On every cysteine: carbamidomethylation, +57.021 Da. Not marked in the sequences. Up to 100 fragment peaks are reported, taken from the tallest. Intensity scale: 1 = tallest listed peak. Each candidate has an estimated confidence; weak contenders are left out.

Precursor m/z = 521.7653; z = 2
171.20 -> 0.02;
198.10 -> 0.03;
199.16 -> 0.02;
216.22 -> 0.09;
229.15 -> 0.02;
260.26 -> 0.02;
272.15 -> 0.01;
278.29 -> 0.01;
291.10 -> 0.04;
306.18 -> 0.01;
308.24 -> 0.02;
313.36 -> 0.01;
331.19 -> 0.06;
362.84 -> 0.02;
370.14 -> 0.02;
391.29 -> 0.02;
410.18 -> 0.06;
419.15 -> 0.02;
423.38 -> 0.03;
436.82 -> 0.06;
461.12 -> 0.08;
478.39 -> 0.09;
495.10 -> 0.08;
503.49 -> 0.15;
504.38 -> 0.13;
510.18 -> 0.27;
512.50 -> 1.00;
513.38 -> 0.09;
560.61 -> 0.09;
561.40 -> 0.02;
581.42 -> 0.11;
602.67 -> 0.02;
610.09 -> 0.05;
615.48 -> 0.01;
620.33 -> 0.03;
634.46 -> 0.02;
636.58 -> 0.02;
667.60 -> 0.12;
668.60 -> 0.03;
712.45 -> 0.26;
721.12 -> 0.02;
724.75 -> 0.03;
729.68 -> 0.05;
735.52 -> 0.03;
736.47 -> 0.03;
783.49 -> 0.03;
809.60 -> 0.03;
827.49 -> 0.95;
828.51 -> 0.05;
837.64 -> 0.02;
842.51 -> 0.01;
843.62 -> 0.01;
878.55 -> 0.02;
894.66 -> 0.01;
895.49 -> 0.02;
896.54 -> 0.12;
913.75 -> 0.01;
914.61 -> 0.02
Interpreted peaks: 260.26 (y2+ +LK); 423.38 (y3+ +Y); 510.18 (y4+ +S); 581.42 (y5+ +A); 712.45 (y6+ +M); 827.49 (y7+ +D); 478.39 (y8++ +K); 216.22 (b2+ +SK); 331.19 (b3+ +D); 620.33 (b6+ +MAS); 783.49 (b7+ +Y); 896.54 (b8+ +L); 809.60 (y7-H2O+); 198.10 (b2-H2O+); 512.50 (prec-H2O++); 828.51 (y7+ isotope)
Best match: SKDMASYLK [very strong]
Mods: none
Monoisotopic mass: 1041.5165 Da
Mass error: -0.4 ppm
Share of listed intensity explained: 67%
Backbone bonds with an ion: 8 of 8
Protein match: Bifunctional protein FolD (folD, A6QFS2)
Position in protein: 192-200
Measured neutral mass: 1041.516 Da
Order not fixed by the main ion series: none

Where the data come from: Sample: Staphylococcus aureus subsp. aureus str. Newman. Experimental condition: strain: Newman; material: cells; medium: chemically defined medium without methionine; treatment: methionine addition after methionine deprivation; dose: 10 mM methionine. Protein cleavage by trypsin. The fragment scans are low resolution (about ±0.5 m/z).